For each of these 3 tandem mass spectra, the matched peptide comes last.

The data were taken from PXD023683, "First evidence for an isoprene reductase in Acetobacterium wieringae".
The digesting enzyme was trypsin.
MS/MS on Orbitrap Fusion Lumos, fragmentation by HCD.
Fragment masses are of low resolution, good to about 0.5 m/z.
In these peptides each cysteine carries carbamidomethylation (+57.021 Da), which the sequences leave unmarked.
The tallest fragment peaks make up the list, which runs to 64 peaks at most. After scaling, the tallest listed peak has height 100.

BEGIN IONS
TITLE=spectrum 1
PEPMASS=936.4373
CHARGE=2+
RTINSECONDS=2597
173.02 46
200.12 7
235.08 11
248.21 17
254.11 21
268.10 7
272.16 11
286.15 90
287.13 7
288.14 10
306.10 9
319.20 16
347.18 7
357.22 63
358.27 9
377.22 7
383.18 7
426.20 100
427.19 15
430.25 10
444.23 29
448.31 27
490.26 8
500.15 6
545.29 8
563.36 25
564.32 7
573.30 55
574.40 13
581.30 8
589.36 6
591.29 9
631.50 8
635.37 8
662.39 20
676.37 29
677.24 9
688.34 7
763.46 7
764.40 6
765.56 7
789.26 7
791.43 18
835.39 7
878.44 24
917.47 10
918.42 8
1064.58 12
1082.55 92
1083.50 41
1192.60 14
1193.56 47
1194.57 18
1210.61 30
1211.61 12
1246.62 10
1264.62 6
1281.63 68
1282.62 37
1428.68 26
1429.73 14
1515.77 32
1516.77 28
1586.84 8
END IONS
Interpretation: (carb)-ELASFAQFGSDLDEATK
P(correct): 90%
Intensity explained: 85%
Backbone bonds with an ion: 13 of 16
Precursor neutral mass: 1870.860 Da
Matched peaks:
173.02	b1
248.21	y2
268.10	b2-H2O
286.15	b2
319.20	y3
357.22	b3
358.27	b3 13C
426.20	b4-H2O
427.19	b4-H2O 13C
430.25	y4-H2O
444.23	b4
448.31	y4
545.29	y5-H2O
563.36	y5 or a5
573.30	b5-H2O
574.40	b5-H2O 13C
591.29	b5
662.39	b6
676.37	y6
677.24	y6 13C
791.43	y7
878.44	y8
917.47	y9-H2O
1064.58	b10-NH3 or y10-H2O
1082.55	y10
1083.50	y10 13C
1192.60	y11-H2O
1193.56	y11-NH3
1194.57	y11-NH3 13C
1210.61	y11
1211.61	y11 13C
1264.62	y12-NH3
1281.63	y12
1282.62	y12 13C
1428.68	y13
1429.73	y13 13C
1515.77	y14
1516.77	y14 13C
1586.84	y15

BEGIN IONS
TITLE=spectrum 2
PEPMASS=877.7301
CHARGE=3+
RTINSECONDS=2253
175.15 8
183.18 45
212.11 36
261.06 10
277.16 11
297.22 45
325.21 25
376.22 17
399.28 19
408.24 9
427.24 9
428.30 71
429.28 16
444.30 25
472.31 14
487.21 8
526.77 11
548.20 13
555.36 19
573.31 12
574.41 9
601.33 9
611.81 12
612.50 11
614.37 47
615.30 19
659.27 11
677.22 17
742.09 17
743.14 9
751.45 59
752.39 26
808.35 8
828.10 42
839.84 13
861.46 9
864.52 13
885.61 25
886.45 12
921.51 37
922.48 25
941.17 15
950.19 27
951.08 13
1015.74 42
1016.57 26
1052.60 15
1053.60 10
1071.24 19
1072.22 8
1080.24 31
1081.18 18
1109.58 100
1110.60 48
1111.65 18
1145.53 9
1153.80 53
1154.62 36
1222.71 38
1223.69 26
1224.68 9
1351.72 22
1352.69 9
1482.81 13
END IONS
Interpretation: GGPIFEMEDGDMEIGMGIHGEPGVR as its M+1 isotope
P(correct): 99%
Intensity explained: 74%
Backbone bonds with an ion: 18 of 24
Precursor neutral mass: 2630.168 Da (M+1 peak)
Matched peaks:
175.15	y1
212.11	b3
297.22	a4
325.21	b4
376.22	y7++
428.30	y4
429.28	y4 13C
444.30	a5
472.31	b5
526.77	y10++
555.36	y11++
573.31	a6
601.33	b6
611.81	y12++
614.37	y6
615.30	y6 13C
742.09	y14++
751.45	y7
752.39	y7 13C
828.10	y16++
861.46	b8
864.52	y8
885.61	y17++
921.51	y9
922.48	y9 13C
950.19	y18++
1015.74	y19++
1052.60	y10
1053.60	y10 13C
1080.24	y20++
1109.58	y11
1110.60	y11 13C
1153.80	y21++
1222.71	y12
1223.69	y12 13C
1351.72	y13
1352.69	y13 13C
1482.81	y14

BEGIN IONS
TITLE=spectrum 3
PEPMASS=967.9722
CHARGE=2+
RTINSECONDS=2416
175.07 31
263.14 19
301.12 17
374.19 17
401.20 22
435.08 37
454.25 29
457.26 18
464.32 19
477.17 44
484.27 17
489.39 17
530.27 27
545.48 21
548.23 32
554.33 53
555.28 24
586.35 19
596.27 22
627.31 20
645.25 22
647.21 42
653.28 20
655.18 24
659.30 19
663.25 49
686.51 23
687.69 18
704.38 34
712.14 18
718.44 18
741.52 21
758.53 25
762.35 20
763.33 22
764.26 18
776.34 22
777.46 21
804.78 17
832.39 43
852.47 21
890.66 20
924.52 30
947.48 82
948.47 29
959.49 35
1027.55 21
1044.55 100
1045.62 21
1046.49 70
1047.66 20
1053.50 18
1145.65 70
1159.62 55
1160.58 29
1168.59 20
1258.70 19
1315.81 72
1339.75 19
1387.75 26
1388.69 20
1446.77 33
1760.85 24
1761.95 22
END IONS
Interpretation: DFGDLDILVN(deam)NAGITNDK
P(correct): 95%
Intensity explained: 38%
Backbone bonds with an ion: 11 of 17
Precursor neutral mass: 1933.930 Da
Matched peaks:
263.14	b2
435.08	b4
477.17	y4
530.27	b5-H2O
548.23	b5
645.25	b6-H2O
647.21	y6
663.25	b6
718.44	y7
776.34	b7
832.39	y8
947.48	y9
948.47	y9 13C
1046.49	y10
1047.66	y10 13C
1159.62	y11
1160.58	y11 13C
1387.75	y13
1388.69	y13 13C
1760.85	a17